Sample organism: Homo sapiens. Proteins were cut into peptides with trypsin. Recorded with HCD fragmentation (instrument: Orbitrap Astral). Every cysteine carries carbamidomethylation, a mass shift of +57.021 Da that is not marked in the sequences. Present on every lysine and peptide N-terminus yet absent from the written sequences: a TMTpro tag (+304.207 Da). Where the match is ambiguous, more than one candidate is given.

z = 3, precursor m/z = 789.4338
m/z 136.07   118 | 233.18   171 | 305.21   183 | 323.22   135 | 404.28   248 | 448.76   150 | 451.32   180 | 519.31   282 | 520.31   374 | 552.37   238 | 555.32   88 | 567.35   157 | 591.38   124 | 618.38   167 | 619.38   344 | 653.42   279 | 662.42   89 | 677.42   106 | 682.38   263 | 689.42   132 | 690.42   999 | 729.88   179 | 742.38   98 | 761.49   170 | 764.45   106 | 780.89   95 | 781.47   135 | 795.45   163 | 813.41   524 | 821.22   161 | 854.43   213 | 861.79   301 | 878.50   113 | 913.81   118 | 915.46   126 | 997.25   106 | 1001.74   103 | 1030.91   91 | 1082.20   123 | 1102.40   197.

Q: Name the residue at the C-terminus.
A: The residue is lysine (K).

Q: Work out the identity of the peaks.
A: 136.07: immonium Y, 305.21: whole tag, 404.28: b1+, 451.32: y1+, 552.37: y2+, 567.35: b2+, 653.42: y3+, 682.38: b3+, 764.45: y4-NH3+, 781.47: y4+, 795.45: b4+, 878.50: b5-H2O+

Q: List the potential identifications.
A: VYDITNVNSFQQTTK
Conf.: 99%

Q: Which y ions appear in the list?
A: y1, y2, y3 and y4.

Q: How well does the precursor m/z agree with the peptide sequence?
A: Using the theoretical m/z of 789.4331, one obtains an error of +0.9 ppm.